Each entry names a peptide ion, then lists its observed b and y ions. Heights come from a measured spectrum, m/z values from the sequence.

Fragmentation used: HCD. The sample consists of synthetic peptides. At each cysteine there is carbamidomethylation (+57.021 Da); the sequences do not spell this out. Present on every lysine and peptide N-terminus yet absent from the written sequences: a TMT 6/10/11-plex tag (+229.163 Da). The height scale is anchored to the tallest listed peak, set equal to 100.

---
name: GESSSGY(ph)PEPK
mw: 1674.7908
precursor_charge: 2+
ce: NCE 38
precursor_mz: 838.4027
x: [287.19,376.28,416.23,473.33,503.27,590.30,677.33,699.42,734.35,977.38,1086.51,1203.48,1260.57]
intensity: [9,14,21,100,13,14,8,37,15,27,5,18,6]
assignment: ["b1+","y1+","b2+","y2+","b3+","b4+","b5+","y4+","b6+","b7+","y7+","b9+","y9+"]

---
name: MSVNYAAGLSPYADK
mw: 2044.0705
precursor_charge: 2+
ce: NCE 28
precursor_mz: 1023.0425
x: [361.21,376.28,448.24,547.31,661.35,822.46,824.42,895.45,909.49,966.49,1079.59,1136.60,1150.63,1221.67,1223.63,1669.81]
intensity: [20,100,20,40,40,60,40,40,60,40,40,40,40,20,40,20]
assignment: ["b1+","y1+","b2+","b3+","b4+","y5+","b5+","b6+","y6+","b7+","y8+","b9+","y9+","y10+","b10+","b14+"]

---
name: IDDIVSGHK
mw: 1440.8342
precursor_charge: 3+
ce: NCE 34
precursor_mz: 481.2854
x: [257.17,285.68,329.20,343.25,376.28,378.73,435.27,458.28,492.79,513.33,533.79,550.30,570.36,573.31,657.39,686.39,756.46,785.46,872.49,929.51]
intensity: [52,24,39,3,58,10,8,10,1,22,3,2,26,100,60,80,7,20,6,12]
assignment: ["y2++","y3++","y4++","b1+","y1+","y5++","y6++","b2+","y7++","y2+","b8++","y8++","y3+","b3+","y4+","b4+","y5+","b5+","b6+","b7+"]

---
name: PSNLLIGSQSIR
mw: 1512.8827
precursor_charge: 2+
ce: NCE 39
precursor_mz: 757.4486
x: [175.12,288.20,327.22,375.24,414.26,503.29,528.30,590.33,641.38,647.35,754.47,760.43,867.55,873.52,924.57,986.60,1011.60,1100.64,1139.66,1187.67,1226.69]
intensity: [100,16,3,12,20,9,61,7,80,30,87,20,29,22,12,13,8,10,4,9,5]
assignment: ["y1+","y2+","b1+","y3+","b2+","y4+","b3+","y5+","b4+","y6+","b5+","y7+","b6+","y8+","b7+","y9+","b8+","y10+","b9+","y11+","b10+"]

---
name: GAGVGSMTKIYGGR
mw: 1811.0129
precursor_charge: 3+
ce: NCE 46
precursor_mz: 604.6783
x: [175.12,232.14,287.19,289.16,358.23,415.25,452.23,514.32,565.31,571.34,624.36,658.37,789.41,819.46,890.46,1298.71]
intensity: [100,17,26,19,18,68,36,47,18,37,22,40,15,6,12,6]
assignment: ["y1+","y2+","b1+","y3+","b2+","b3+","y4+","b4+","y5+","b5+","b9++","b6+","b7+","b13++","b8+","y10+"]

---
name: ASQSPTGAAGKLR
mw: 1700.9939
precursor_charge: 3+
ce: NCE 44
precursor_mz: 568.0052
x: [175.12,288.20,301.21,351.74,387.26,388.24,422.78,451.29,501.82,516.30,550.34,593.86,603.33,657.89,701.40,702.48,707.91,764.45,801.43,844.56,858.45,901.58,929.49,1000.53,1002.63,1099.68,1186.71]
intensity: [75,5,38,4,5,38,6,11,7,75,34,23,100,6,21,12,10,12,7,6,16,21,9,4,15,36,13]
assignment: ["y1+","y2+","b1+","y4++","y5++","b2+","y6++","y7++","y8++","b3+","y9++","y10++","b4+","y11++","y12++","y4+","b11++","b12++","b6+","y6+","b7+","y7+","b8+","b9+","y8+","y9+","y10+"]

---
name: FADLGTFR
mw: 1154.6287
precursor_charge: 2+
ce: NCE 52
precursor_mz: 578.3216
x: [175.12,322.19,377.24,423.24,448.28,480.26,563.30,593.34,676.39,708.37,733.41,779.40]
intensity: [100,15,34,3,19,5,89,27,8,2,11,1]
assignment: ["y1+","y2+","b1+","y3+","b2+","y4+","b3+","y5+","b4+","y6+","b5+","y7+"]

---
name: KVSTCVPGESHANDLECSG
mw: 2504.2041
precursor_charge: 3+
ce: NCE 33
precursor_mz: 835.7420
x: [163.07,294.22,323.10,343.75,387.27,437.79,452.14,517.81,567.34,587.43,644.38,686.50,708.90,752.42,820.95,856.46,913.49,971.00,1027.54,1034.61,1089.43,1092.06,1133.68,1372.54,1416.79,1503.82]
intensity: [9,6,34,9,9,9,3,86,100,9,14,3,51,74,23,14,11,29,9,14,3,14,29,14,3,6]
assignment: ["y2+","b1++","y3+","b2++","b3++","b4++","y4+","b5++","b6++","b1+","b8++","b2+","b9++","b10++","b11++","b12++","b13++","b14++","b15++","b5+","y10+","b16++","b6+","y13+","b9+","b10+"]

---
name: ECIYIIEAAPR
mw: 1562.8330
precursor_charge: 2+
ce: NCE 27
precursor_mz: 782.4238
x: [175.12,272.17,343.21,359.21,414.25,519.24,543.29,632.33,656.37,769.46,795.39,908.47,932.52,1021.56,1045.60,1150.60,1205.63,1221.64,1292.68]
intensity: [11,24,9,49,100,21,8,22,12,9,22,19,14,10,5,19,11,6,8]
assignment: ["y1+","y2+","y3+","b1+","y4+","b2+","y5+","b3+","y6+","y7+","b4+","b5+","y8+","b6+","y9+","b7+","y10+","b8+","b9+"]

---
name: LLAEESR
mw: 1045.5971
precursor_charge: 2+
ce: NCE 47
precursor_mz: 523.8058
x: [175.12,262.15,343.25,391.19,456.34,520.24,527.38,591.27,656.42,704.36,785.46]
intensity: [100,92,71,19,58,5,50,11,34,16,7]
assignment: ["y1+","y2+","b1+","y3+","b2+","y4+","b3+","y5+","b4+","y6+","b5+"]

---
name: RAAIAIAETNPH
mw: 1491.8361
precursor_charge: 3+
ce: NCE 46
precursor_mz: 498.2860
x: [156.08,193.64,229.16,253.13,264.68,321.22,356.74,386.27,413.28,448.80,457.31,468.22,513.32,528.35,563.84,620.86,641.43,668.30,712.47,825.55,896.59,1025.63]
intensity: [100,6,4,44,15,18,81,7,73,61,4,2,39,9,3,2,17,1,49,17,11,7]
assignment: ["y1+","b1++","b2++","y2+","b3++","b4++","b5++","b1+","b6++","b7++","b2+","y4+","b8++","b3+","b9++","b10++","b4+","y6+","b5+","b6+","b7+","b8+"]

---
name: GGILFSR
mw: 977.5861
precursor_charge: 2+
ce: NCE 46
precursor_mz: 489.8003
x: [175.12,262.15,287.19,344.21,409.22,457.30,522.30,570.38,635.39,692.41,717.45]
intensity: [50,10,8,49,8,100,6,44,1,3,3]
assignment: ["y1+","y2+","b1+","b2+","y3+","b3+","y4+","b4+","y5+","y6+","b5+"]